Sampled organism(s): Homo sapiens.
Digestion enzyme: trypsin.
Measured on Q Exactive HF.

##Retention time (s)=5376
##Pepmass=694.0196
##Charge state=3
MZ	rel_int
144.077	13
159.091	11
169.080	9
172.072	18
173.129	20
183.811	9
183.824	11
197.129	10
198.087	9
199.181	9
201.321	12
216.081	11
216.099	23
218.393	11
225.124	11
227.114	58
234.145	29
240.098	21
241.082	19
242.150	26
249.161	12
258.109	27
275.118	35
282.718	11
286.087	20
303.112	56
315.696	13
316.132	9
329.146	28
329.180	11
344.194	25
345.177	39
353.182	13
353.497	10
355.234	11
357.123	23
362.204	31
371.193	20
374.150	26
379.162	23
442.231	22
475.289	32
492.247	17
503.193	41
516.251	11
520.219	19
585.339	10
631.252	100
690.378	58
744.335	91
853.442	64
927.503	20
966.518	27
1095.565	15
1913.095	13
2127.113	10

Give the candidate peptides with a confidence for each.
  (+57.02)-NMAEQIIQEIYSQIQSK (high)

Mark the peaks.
{"631.252": "b5+", "744.335": "b6+", "853.442": "y7+", "690.378": "y6+", "303.112": "b2+", "503.193": "b4+", "345.177": "y3-NH3+", "275.118": "a2+", "475.289": "y4+", "362.204": "y3+", "234.145": "y2+", "329.146": "int. AEQ", "258.109": "int. EQ", "966.518": "y8+", "374.150": "b3+", "242.150": "int. QI", "344.194": "y3-H2O+", "357.123": "b3-NH3+", "379.162": "int. YSQ", "216.099": "int. SQ", "442.231": "int. AEQI", "240.098": "int. EQ-H2O", "371.193": "int. EQI", "286.087": "b2-NH3+", "172.072": "b1+", "492.247": "int. IYSQ", "1095.565": "y9+", "144.077": "a1+", "353.182": "int. EQI-H2O", "329.180": "int. SQI", "355.234": "int. QII", "585.339": "y5-H2O+", "198.087": "int. SQ-H2O"}

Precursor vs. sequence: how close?
By calculation the m/z is 694.0175, which means an error of +3.0 ppm.

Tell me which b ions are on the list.
b1, b2, b3, b4, b5 and b6.

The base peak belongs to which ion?
m/z: 631.252 | Ion: b5+ | Description: the first 5 residues (NMAEQ), charge 1+

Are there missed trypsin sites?
It has none.